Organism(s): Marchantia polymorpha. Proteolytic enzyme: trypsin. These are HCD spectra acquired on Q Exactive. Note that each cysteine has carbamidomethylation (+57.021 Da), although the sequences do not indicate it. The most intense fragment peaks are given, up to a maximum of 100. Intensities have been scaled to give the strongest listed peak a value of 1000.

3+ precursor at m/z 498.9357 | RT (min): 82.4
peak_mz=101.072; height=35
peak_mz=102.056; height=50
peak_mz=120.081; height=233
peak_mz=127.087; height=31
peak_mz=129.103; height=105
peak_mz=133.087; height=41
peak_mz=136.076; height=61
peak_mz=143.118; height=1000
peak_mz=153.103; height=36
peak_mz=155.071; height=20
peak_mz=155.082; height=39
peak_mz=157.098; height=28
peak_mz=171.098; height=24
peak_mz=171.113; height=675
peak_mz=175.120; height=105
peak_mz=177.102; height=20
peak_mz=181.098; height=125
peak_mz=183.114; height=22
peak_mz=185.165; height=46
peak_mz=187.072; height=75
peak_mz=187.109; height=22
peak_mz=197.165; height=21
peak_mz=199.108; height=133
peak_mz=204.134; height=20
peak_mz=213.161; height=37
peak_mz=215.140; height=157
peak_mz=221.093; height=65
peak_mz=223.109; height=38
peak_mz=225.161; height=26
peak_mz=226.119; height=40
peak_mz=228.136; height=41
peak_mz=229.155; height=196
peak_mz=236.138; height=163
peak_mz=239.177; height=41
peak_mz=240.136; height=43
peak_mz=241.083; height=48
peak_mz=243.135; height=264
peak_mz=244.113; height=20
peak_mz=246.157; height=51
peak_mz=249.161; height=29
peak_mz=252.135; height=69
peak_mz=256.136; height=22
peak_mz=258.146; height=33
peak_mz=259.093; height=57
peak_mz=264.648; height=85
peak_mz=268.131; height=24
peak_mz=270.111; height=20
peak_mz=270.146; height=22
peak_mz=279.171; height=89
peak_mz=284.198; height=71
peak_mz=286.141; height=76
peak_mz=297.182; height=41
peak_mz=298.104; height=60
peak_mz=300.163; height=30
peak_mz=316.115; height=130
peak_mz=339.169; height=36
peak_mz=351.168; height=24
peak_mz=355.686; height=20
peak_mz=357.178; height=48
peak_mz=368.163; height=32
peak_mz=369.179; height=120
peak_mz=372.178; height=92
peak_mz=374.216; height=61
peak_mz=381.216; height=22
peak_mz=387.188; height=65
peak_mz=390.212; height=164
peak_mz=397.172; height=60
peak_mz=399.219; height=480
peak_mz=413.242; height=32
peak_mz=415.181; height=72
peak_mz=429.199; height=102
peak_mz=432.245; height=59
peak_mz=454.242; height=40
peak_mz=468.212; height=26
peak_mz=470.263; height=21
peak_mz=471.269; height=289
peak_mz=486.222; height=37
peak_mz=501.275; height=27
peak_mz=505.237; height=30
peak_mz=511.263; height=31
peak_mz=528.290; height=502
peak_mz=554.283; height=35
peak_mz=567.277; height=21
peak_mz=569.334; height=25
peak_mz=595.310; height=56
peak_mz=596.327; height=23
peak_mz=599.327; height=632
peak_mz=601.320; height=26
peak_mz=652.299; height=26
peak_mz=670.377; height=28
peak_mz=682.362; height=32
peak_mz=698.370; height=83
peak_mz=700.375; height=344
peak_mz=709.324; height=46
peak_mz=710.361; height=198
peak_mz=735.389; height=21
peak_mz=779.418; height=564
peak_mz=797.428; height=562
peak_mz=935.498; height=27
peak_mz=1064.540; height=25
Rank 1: AVLEEGVPTAGPQAR (99%)
Modifications: none
Calculated monoisotopic mass: 1493.7838 Da
Mass error: +1.0 ppm
Backbone bonds with an ion: 11 of 14
Protein: Vesicle-fusing ATPase (AXG93_1847s1450, A0A176VH70)
Protein positions: 452-466
Species: Marchantia polymorpha
Observed mass: 1493.785 Da
Order not fixed by the main ion series: A1-V2, E5-V7
Ions assigned:
- imm Q, 101.072
- imm E, 102.056
- int GP-CO, 127.087
- int GV-CO, 129.103
- a2+, 143.118
- b2-H2O+, 153.103
- int GP, 155.082
- int GV, 157.098
- b2+, 171.113
- y1+, 175.120
- int PT-H2O, 181.098
- int VL-CO, 185.165
- int EG, 187.072
- int PT, 199.108
- int VL, 213.161
- int LE-CO, 215.140
- int PQ, 226.119
- y4++, 236.138
- int EE-H2O, 241.083
- int LE, 243.135
- y2+, 246.157
- int PTA-H2O, 252.135
- y5-NH3++, 256.136
- int EE, 259.093
- y5++, 264.648
- int EGV-H2O, 268.131
- int PTA, 270.146
- b3+, 284.198
- int EGV, 286.141
- int EEG-H2O, 298.104
- int EEG, 316.115
- int LEE, 372.178
- y3+, 374.216
- y8-H2O++, 390.212
- y8++, 399.219
- b4+, 413.242
- int EEGV, 415.181
- int LEEG, 429.199
- y4-NH3+, 454.242
- y4+, 471.269
- y5-NH3+, 511.263
- y5+, 528.290
- y6+, 599.327
- a7+, 670.377
- y7-H2O+, 682.362
- b7+, 698.370
- y7+, 700.375
- y8-H2O+, 779.418
- y8+, 797.428